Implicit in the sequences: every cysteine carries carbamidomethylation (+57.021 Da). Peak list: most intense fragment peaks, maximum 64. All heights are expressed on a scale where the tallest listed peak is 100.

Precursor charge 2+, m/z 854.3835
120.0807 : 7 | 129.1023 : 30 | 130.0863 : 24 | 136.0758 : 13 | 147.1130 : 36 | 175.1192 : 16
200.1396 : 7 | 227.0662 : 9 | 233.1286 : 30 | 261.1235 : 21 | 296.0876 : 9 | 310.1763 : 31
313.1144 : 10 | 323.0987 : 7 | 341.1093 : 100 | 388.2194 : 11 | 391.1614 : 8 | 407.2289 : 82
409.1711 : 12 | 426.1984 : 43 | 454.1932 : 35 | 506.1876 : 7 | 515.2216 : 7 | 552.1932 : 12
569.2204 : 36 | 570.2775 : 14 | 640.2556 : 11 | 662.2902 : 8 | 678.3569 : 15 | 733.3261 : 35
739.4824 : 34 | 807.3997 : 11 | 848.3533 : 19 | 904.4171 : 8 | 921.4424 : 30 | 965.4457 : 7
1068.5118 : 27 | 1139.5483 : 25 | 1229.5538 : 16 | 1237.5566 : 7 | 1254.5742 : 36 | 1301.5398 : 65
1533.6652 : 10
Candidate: [Gln->pyro-Glu]-QDNLDAFNERDPYK 99%
Molecular formula: C74H106N20O27; Calculated monoisotopic mass: 1706.7536 Da; Precursor mass error: -0.7 ppm; Explained intensity: 81%; Backbone bonds with an ion: 11 of 13; Organism: Homo sapiens; Observed mass: 1706.752 Da; Stretches of unproven order: Q1-D2, R10-D11
Peak annotations:
y1 +K: 147.1130
y2 +Y: 310.1763
y3 +P: 407.2289
y5 +RD: 678.3569
y6 +E: 807.3997
y7 +N: 921.4424
y8 +F: 1068.5118
y9 +A: 1139.5483
y9²⁺: 570.2775
y10 +D: 1254.5742
b2 +[Gln->pyro-Glu]-QD: 227.0662
b3 +N: 341.1093
b4 +L: 454.1932
b5 +D: 569.2204
b6 +A: 640.2556
b11: 1301.5398
y1-H2O: 129.1023
y1-NH3: 130.0863
y7-NH3: 904.4171
y10-NH3: 1237.5566
b3-H2O: 323.0987
b5-NH3: 552.1932
a3: 313.1144
a4: 426.1984
internal PY-CO: 233.1286
internal PY: 261.1235
internal FNE: 391.1614
internal NERD: 515.2216
immonium F: 120.0807
immonium Y: 136.0758

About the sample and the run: Sample: Homo sapiens. Sample details: clinical group: histologically normal; time: fetal; material: brain; extract: basic reversed-phase peptide fractionation; method: basic reversed-phase fractionation, LTQ Orbitrap Elite; fraction: 08. Digestion of the proteins employed trypsin. Fragmentation technique: HCD.